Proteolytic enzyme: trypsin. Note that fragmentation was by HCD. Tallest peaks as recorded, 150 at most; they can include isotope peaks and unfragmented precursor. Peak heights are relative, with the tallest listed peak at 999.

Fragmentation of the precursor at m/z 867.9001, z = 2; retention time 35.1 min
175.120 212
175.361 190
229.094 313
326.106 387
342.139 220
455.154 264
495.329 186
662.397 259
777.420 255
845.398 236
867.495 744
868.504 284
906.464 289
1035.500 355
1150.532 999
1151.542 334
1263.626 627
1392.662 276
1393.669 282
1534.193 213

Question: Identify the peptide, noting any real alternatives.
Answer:
1) NNNEIDEEDLFGAVR (prob. 99%)

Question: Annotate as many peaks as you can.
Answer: y10 at 1150.532, y11 at 1263.626, b3-NH3 at 326.106, y9 at 1035.500, y10 M+1 at 1151.542, b2 at 229.094, y8 at 906.464, y12 M+1 at 1393.669, y12 at 1392.662, b4-NH3 at 455.154, y6 at 662.397, y7 at 777.420, y1 at 175.120

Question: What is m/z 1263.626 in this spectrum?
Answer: The identity of the m/z 1263.626 peak is y11: the last 11 residues (IDEEDLFGAVR), charge 1+.

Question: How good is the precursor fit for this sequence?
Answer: Theoretical m/z = 867.9001, thus error = 0.0 ppm.

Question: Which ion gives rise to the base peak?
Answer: The peak at m/z 1150.532 belongs to y10, i.e. the last 10 residues (DEEDLFGAVR), charge 1+.